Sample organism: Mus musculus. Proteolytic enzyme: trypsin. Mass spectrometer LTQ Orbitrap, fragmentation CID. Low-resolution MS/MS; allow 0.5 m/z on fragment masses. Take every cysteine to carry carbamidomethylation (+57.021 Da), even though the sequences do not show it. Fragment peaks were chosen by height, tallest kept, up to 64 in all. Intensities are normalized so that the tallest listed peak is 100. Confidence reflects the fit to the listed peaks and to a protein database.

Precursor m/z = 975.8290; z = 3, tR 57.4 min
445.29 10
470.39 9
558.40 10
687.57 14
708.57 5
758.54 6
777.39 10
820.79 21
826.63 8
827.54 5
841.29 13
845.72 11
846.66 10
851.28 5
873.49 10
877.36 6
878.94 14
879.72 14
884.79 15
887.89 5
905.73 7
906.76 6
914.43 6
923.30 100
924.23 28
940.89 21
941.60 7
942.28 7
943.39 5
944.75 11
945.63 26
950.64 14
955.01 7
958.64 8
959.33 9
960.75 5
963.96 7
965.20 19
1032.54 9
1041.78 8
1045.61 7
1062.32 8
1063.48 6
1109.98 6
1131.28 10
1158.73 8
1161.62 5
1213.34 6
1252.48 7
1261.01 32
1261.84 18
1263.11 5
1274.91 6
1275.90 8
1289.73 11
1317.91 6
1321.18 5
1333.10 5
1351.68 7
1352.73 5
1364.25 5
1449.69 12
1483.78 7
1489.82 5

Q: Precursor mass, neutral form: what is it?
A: 2924.465 Da [(m/z − 1.00728) × 3].

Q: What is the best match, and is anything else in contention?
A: YKNPYHNQIHAADVTQTVHCFLLR
Confidence: 0.99
Alternatives: none in contention

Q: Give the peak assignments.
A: 687.57 y11(2+); 826.63 b14(2+); 878.94 y22(3+); 884.79 y15(2+); 940.89 b16(2+) or y16(2+); 944.75 y7; 1062.32 y18(2+); 1158.73 b9; 1261.01 y21(2+); 1263.11 b21(2+); 1317.91 y22(2+)

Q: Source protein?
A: Dual specificity calcium/calmodulin-dependent 3',5'-cyclic nucleotide phosphodiesterase 1B (Pde1b, Q01065), residues 217 to 240.

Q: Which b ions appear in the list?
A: b9, b14 and b21.